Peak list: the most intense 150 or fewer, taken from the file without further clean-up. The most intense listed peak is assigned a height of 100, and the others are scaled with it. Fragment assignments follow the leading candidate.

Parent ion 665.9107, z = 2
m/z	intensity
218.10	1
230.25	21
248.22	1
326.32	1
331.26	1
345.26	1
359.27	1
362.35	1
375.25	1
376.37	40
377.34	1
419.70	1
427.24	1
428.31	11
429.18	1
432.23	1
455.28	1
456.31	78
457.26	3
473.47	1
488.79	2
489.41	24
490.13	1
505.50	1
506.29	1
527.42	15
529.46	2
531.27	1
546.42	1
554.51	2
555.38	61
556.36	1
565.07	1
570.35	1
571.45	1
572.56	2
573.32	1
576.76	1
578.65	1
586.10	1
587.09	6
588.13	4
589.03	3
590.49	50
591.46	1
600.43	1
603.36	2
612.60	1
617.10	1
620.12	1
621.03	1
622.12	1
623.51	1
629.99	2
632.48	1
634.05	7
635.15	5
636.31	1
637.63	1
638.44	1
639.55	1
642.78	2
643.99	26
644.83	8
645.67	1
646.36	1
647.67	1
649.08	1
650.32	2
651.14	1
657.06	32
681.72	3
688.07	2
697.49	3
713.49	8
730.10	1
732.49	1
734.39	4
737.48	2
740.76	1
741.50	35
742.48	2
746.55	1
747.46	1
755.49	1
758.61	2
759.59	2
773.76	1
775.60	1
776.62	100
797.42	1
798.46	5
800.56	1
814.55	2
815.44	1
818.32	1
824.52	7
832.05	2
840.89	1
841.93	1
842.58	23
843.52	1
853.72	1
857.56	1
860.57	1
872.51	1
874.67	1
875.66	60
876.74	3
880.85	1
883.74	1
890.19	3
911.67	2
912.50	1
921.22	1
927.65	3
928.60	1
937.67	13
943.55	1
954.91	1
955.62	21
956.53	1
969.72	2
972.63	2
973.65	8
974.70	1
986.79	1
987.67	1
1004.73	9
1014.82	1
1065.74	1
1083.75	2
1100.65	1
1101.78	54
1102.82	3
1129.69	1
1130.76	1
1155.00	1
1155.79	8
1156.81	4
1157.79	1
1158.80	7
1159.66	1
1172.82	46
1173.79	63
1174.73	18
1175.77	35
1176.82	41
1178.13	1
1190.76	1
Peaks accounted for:
- y1, 376.37
- y2, 489.41
- y3, 590.49
- y4, 776.62
- y5, 875.66
- y6, 1004.73
- b2, 456.31
- b3, 555.38
- b4, 741.50
- b5, 842.58
- b6, 955.62
- y3-H2O, 572.56
- y4-H2O, 758.61
- y4-NH3, 759.59
- b5-H2O, 824.52
- b6-H2O, 937.67
- a2, 428.31
- a3, 527.42
- a4, 713.49
- a6, 927.65
- prec-H2O^2, 657.06
- y1 iso1, 377.34
- b2 iso1, 457.26
- b3 iso1, 556.36
- y3 iso1, 591.46
- b4 iso1, 742.48
- b5 iso1, 843.52
- y5 iso1, 876.74
- b6 iso1, 956.53
Candidate peptides:
  [TMT6plex]-PEVWTLK[TMT6plex] | 0.99
Precursor mass error: +0.5 ppm
Backbone bonds with an ion: 6 of 6
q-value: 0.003
Species: Homo sapiens
Residues the ladder does not order: none

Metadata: The sample analysed here came from Homo sapiens. Conditions of this sample: run type: fraction series; strain: Jurkat; material: cells; health: T-cell acute lymphoblastic leukemia cell line; time: 4 hours; tmt channels: vehicle (DMSO) x3, ALV1 1 µM, ALV2 1 µM; fraction: 18. Protease for the digest: trypsin. The spectra come from Orbitrap Fusion Lumos, and fragmentation was by CID. Low-resolution MS/MS; allow 0.5 m/z on fragment masses.